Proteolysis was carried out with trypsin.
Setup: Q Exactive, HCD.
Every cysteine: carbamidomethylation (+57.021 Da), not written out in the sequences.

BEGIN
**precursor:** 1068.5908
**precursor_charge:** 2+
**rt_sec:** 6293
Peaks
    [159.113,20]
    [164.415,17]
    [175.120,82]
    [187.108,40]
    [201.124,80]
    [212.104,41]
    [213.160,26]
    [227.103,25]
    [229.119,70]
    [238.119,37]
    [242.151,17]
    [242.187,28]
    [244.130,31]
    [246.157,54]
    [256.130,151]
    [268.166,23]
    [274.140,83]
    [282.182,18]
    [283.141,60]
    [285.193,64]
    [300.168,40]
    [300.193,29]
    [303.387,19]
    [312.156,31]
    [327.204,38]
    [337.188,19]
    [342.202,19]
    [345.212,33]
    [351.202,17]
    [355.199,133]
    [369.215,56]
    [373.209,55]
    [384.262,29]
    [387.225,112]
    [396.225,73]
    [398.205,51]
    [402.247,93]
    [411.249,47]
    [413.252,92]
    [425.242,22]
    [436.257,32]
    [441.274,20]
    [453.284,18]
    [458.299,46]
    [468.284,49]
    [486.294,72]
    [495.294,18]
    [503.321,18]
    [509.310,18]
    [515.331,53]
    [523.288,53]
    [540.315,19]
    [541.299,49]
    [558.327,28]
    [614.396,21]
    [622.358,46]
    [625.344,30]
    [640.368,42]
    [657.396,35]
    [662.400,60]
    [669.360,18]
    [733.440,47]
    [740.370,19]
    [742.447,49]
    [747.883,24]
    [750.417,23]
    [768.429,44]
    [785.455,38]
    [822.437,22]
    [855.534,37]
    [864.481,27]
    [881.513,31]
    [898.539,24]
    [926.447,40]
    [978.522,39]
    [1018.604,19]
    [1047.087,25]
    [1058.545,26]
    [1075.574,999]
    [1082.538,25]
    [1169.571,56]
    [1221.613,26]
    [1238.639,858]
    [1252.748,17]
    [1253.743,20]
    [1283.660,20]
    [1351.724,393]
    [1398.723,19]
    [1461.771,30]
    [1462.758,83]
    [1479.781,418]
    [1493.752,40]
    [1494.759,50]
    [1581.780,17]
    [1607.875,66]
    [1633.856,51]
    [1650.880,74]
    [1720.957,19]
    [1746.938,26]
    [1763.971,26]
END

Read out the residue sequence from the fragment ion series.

Precursor (2+) at m/z 1068.5908: neutral mass 2135.167 Da.

The y-ion series, read from the C-terminus, with a start of 19.018 (water plus a proton):
y1 175.120: +156.102 = R
y2 246.157: +71.037 = A
y(n) 402.247: +156.090 = perhaps R, or G + V (order unknown)
y(n) 515.331: +113.084 = L/I
y(n) 662.400: +147.069 = F
y(n) 733.440: +71.040 = A
y(n) 864.481: +131.041 = M
y(n) 978.522: +114.041 = N
y(n) 1075.574: +97.052 = P
y(n) 1238.639: +163.065 = Y
y(n) 1351.724: +113.085 = L/I
y(n) 1479.781: +128.057 = Q
y(n) 1650.880: +171.099 = K(+43.01)
y(n) 1763.971: +113.091 = L/I
Interval from the last y ion to the full peptide (MH+): 372.20 = a gap of unknown composition

Start at 1.007 (a proton) and follow the b series from the N-terminus:
b2 187.108: +186.101 = perhaps S + V (order unknown)
b3 274.140: +87.032 = S
b4 373.209: +99.069 = V
b5 486.294: +113.085 = L/I
b6 657.396: +171.102 = K(+43.01)
b7 785.455: +128.059 = Q
b8 898.539: +113.084 = L/I

Reading, N- to C-terminus: <gap 186.101>SVLK(carb)QLYPNMAFL<gap 156.090>AR (unresolved stretches are given as masses). Each L may be isoleucine.

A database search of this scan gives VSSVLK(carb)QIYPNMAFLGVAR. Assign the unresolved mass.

VS accounts for the 186.101 gap (calc. 186.100).
GV accounts for the 156.090 gap (calc. 156.090).
Whole peptide: calculated 2135.156 Da, measured 2135.167.

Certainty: good
Marked peaks: {"a2": 159.113, "y1": 175.120, "b2": 187.108, "PN internal": 212.104, "VL internal": 213.160, "QI internal": 242.151, "y2": 246.157, "b3-H2O": 256.130, "b3": 274.140, "SVL-H2O internal": 282.182, "LK(carb) internal": 285.193, "K(carb)Q internal": 300.168, "SVL internal": 300.193, "a4": 345.212, "b4-H2O": 355.199, "b4": 373.209, "VLK(carb) internal": 384.262, "SSVL internal": 387.225, "y4": 402.247, "LK(carb)Q internal": 413.252, "a5": 458.299, "b5-H2O": 468.284, "b5": 486.294, "y5": 515.331, "b6-NH3": 640.368, "b6": 657.396, "y6": 662.400, "y7": 733.440, "b7-NH3": 768.429, "b7": 785.455, "y8": 864.481, "b8-NH3": 881.513, "b8": 898.539, "y9": 978.522, "y10-NH3": 1058.545, "y10": 1075.574, "y11-NH3": 1221.613, "y11": 1238.639, "y12": 1351.724, "y13-NH3": 1462.758, "y13": 1479.781, "y14-NH3": 1633.856, "y14": 1650.880, "y15-NH3": 1746.938, "y15": 1763.971}